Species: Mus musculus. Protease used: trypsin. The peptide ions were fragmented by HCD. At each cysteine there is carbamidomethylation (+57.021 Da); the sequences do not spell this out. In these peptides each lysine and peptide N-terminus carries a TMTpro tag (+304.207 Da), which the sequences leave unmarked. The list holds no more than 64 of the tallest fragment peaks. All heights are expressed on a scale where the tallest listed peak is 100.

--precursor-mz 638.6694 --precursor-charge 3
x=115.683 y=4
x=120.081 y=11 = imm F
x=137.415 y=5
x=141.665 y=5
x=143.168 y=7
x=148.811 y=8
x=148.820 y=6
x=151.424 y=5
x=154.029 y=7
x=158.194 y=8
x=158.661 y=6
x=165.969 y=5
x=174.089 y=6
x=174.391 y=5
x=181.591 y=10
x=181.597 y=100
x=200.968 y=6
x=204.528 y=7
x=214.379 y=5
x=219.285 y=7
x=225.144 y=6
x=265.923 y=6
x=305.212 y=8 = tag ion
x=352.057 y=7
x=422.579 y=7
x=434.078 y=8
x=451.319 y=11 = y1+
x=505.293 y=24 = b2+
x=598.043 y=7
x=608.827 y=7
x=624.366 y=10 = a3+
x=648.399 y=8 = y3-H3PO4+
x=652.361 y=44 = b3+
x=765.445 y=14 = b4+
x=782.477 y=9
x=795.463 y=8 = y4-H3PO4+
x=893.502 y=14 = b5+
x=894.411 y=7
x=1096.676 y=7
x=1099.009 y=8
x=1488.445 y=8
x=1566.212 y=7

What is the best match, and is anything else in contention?
EAFLQQFS[+79.9663]QK 99%

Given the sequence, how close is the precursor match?
The calculated m/z is 638.6721, so the error is -4.2 ppm.

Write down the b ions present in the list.
b2, b3, b4 and b5.